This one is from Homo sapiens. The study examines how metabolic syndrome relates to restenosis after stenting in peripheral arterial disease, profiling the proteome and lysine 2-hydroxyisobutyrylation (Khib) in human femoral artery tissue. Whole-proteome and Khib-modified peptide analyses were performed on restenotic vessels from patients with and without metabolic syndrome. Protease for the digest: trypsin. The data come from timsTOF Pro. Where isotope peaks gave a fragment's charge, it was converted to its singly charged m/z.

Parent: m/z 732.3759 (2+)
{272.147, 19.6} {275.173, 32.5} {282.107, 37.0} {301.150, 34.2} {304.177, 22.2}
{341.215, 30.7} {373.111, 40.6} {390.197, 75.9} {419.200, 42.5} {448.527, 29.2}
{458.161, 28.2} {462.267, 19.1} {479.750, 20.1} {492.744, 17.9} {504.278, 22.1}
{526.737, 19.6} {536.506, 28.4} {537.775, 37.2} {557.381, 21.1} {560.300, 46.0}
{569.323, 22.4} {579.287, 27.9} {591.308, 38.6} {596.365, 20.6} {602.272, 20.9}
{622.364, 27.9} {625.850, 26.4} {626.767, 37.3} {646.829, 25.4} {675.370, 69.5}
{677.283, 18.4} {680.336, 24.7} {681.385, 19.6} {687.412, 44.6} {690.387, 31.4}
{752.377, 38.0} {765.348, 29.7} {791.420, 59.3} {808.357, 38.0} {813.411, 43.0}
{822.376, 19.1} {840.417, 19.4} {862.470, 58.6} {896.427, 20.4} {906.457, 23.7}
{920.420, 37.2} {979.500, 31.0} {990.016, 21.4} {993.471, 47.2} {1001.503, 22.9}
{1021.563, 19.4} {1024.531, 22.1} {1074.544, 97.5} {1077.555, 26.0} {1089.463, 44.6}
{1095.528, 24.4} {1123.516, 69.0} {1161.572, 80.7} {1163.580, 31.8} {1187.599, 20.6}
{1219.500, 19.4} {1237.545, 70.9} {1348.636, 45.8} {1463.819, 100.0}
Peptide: (+26)-YLSPDATVSTEVR
Est. probability: 0.85
Other possibilities: anything else (0.15)
Modified residues: an acetaldehyde adduct on the N-terminus
Calculated mass: 1462.7304 Da
Error: +4.7 ppm
Intensity explained: 25%
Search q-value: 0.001
Protein match: Adipocyte enhancer-binding protein 1 (AEBP1, Q8IUX7)
Species: Homo sapiens
Neutral mass: 1462.737 Da
Order taken from the database: Y1-L2, P4-D5, T10-R13
Annotation: {"504.278": "y(4)", "591.308": "y(5) +S", "690.387": "y(6) +V", "791.420": "y(7) +T", "862.470": "y(8) +A", "1074.544": "y(10) +PD", "537.775": "y(10) 2+", "1161.572": "y(11) +S", "390.197": "b(3) +(+26)-YLS", "602.272": "b(5) +PD", "275.173": "a(2)"}